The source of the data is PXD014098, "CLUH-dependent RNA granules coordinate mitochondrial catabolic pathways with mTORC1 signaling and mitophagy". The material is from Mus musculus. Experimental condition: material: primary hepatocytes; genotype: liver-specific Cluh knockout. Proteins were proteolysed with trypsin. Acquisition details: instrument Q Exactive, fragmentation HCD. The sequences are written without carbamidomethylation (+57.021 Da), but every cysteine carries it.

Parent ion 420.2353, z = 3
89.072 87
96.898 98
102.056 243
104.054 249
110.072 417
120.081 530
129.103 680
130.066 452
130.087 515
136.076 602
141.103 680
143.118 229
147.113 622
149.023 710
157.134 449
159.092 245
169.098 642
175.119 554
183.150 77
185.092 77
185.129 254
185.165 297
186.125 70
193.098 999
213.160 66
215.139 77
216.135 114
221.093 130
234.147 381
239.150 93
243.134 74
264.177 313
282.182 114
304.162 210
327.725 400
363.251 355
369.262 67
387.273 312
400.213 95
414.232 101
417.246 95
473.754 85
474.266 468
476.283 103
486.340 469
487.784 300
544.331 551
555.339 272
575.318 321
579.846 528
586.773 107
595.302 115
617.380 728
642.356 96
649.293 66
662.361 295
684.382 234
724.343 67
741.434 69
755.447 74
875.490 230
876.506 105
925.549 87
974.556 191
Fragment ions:
- 175.119: y_1
- 474.266: y_4
- 575.318: y_5
- 555.339: b_4
- 159.092: immonium W
- 102.056: immonium E
- 684.382: b_5
- 304.162: y_2
- 414.232: precursor-H2O+++
- 417.246: y_3
- 400.213: y_3-NH3
- 239.150: b_2-NH3
- 369.262: b_3
Peptide call: VRLWETGLER
Confidence in the match: very high
Other contenders: -
Mods: none
Formula: C56H91N17O16
Theoretical neutral mass: 1257.6830 Da
Error: +0.9 ppm
Intensity explained: 16%
Backbone bonds with an ion: 7 of 9
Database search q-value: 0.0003
Protein's organism: Mus musculus
Precursor neutral mass: 1257.684 Da
Residues the ladder does not order: V1-L3